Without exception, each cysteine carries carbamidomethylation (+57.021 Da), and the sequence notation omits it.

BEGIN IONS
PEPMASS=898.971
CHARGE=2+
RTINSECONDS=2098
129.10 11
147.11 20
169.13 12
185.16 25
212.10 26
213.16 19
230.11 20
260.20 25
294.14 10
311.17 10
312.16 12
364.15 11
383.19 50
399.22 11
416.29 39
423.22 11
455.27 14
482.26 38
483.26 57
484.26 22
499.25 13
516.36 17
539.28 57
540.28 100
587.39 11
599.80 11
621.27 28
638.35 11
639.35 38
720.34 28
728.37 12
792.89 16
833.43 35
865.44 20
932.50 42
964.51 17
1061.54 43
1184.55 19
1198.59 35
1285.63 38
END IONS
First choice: LVEGLSHEVIVSAACGR
Estimated probability: 0.99
PTMs: only the fixed ones
Formula: C76H129N23O25S
Bonds covered: 10 of 16
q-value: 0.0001
From protein: Protein RCC2 (RCC2, A6QL85)
Order not fixed by the main ion series: L1-V2, S12-R17
Fragment annotation: y6 621.27; y7 +V 720.34; y8 +I 833.43; y9 +V 932.50; y10 +E 1061.54; y11 +H 1198.59; y11(2+) 599.80; y12 +S 1285.63; y14(2+) +GL 728.37; y15(2+) +E 792.89; b2 +LV 213.16; b4 +EG 399.22; b8 865.44; b9 +V 964.51; a2 185.16; internal SAA-18 212.10; internal SAA 230.11

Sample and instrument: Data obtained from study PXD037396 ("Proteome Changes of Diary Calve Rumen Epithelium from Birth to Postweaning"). Origin (species): Bos taurus. Recorded for this sample: strain: Holstein; material: rumen epithelium. Enzyme used for proteolysis: trypsin. MS instrument: Q Exactive HF | fragmentation: HCD.